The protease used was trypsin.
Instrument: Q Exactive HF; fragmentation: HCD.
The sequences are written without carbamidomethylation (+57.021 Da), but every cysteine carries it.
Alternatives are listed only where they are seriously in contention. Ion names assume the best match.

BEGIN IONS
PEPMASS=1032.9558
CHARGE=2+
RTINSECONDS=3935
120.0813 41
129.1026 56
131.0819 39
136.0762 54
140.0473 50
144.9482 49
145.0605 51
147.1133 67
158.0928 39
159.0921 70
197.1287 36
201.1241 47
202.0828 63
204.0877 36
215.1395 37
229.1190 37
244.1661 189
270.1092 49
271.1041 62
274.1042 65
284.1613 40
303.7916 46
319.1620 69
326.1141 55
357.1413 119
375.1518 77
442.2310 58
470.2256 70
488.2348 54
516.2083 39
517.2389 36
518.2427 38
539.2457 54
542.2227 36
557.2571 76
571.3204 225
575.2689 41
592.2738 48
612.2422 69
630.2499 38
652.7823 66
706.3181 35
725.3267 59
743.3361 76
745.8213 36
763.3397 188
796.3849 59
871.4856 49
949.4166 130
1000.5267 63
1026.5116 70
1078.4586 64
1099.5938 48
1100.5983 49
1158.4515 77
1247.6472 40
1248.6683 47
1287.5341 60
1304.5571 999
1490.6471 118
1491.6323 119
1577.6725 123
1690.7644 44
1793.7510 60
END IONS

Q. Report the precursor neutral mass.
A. 2063.897 Da, where the mass equals 2 times (m/z − 1.00728).

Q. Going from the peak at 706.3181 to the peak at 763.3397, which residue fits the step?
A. Taking the difference yields 57.0216, in agreement with glycine (G), residue mass 57.0215.

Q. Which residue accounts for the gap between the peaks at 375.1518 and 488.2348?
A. Gap 113.0830: leucine or isoleucine (L/I), residue mass 113.0841.

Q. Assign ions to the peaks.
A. {"147.1133": "y_1", "319.1620": "y_3", "592.2738": "y_5", "706.3181": "y_6", "763.3397": "y_7", "949.4166": "y_8", "1078.4586": "y_9", "1304.5571": "y_11", "652.7823": "y_11^2", "1490.6471": "y_12", "745.8213": "y_12^2", "1577.6725": "y_13", "1690.7644": "y_14", "145.0605": "b_2", "274.1042": "b_3", "375.1518": "b_4", "488.2348": "b_5", "575.2689": "b_6", "129.1026": "y_1-H2O", "1287.5341": "y_11-NH3", "357.1413": "b_4-H2O", "470.2256": "b_5-H2O", "557.2571": "b_6-H2O", "743.3361": "b_7-H2O", "197.1287": "TL-H2O internal", "201.1241": "LS internal", "215.1395": "TL internal", "542.2227": "WPEE internal", "159.0921": "imm. W"}

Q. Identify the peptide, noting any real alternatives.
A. SGETLSWPEEWGNCIGDK, 99%

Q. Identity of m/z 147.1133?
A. The m/z 147.1133 peak is y_1, meaning the last residue (K), charge 1+.

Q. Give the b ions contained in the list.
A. b2, b3, b4, b5 and b6.

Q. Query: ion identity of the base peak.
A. m/z 1304.5571 is y_11: the last 11 residues (PEEWGNCIGDK), charge 1+.

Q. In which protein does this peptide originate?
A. Thymidine phosphorylase (LOC116289907, A0A6P8H8D9, Actinia tenebrosa), residues 131 to 148; it is shared, with other genes numbering 1.